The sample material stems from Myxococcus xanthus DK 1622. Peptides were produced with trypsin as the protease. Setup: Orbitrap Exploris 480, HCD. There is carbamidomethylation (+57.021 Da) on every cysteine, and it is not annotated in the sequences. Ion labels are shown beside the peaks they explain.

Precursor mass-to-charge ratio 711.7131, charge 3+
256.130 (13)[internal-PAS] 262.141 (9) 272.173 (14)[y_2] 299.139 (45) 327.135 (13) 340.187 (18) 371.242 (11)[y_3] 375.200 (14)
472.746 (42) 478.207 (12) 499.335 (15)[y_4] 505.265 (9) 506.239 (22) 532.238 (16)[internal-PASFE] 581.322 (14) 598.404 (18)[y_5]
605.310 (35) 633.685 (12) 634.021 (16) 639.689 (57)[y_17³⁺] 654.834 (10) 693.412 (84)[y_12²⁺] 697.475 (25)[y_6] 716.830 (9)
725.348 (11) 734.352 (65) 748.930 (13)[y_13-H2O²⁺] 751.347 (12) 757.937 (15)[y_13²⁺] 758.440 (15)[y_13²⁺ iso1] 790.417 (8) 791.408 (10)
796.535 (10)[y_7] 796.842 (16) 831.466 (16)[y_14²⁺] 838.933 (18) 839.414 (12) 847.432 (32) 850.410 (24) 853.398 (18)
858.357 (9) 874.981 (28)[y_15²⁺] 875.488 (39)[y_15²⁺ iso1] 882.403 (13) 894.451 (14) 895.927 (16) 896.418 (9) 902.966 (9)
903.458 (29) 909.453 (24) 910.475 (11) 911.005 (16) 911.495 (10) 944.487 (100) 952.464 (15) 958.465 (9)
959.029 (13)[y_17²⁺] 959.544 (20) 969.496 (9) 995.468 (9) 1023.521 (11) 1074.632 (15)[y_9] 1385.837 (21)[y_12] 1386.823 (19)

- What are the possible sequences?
  DTPASFEPTLDYVVVKVPR [firm, 99%]
Likely co-fragmented peptide: VVPHAFEEPKYFEGCLPIEVMAER (4+), giving y_3 375.200, y_4 506.239, y_5 605.310, y_6 734.352, y_7 847.432, b_8 909.453, y_8 944.487